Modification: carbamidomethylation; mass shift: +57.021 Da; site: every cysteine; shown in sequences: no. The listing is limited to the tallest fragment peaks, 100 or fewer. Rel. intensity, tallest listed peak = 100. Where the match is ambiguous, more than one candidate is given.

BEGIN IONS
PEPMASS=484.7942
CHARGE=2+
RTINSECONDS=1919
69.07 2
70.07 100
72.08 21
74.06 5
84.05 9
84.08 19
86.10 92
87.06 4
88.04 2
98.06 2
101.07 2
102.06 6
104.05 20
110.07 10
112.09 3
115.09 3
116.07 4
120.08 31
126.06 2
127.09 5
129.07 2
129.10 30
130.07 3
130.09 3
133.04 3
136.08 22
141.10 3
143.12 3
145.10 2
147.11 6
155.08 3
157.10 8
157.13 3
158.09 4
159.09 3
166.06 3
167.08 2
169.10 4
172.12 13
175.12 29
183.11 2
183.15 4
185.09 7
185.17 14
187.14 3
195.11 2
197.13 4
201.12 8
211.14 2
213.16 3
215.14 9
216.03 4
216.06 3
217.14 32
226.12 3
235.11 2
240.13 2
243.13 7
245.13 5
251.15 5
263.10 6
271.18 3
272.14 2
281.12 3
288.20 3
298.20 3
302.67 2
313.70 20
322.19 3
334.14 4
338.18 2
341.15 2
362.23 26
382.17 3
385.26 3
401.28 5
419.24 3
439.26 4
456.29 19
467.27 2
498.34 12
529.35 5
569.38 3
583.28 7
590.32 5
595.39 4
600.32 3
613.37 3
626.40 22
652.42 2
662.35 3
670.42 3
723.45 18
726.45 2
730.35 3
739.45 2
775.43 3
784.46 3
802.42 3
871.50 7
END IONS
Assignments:
175.12 y1
288.20 y2
401.28 y3
529.35 y4
626.40 y5
313.70 y5++
723.45 y6
362.23 y6++
245.13 b2
158.09 y1-NH3
271.18 y2-NH3
217.14 a2
183.15 internal LP-CO
195.11 internal PP
211.14 internal LP
226.12 internal PQ
70.07 P immonium
84.05 Q-NH3 immonium
86.10 L/I immonium
101.07 Q immonium
104.05 M immonium
112.09 R-NH3 immonium
ID: MLPPQLLR isolated at M+1 [0.90]; or ELLEVPIR [0.10]
More than one peptide fits the precursor and some of the fragments.
Mods: none
Formula: C44H78N12O10S
Share of listed intensity explained: 49%
Bonds covered: 6 of 7

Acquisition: This one is from Echinococcus multilocularis. Sample details: material: metacestode vesicle tissue; method: nanoLC C18, Q Exactive, data-dependent label-free. The peptides result from digestion with trypsin. Fragmentation by HCD.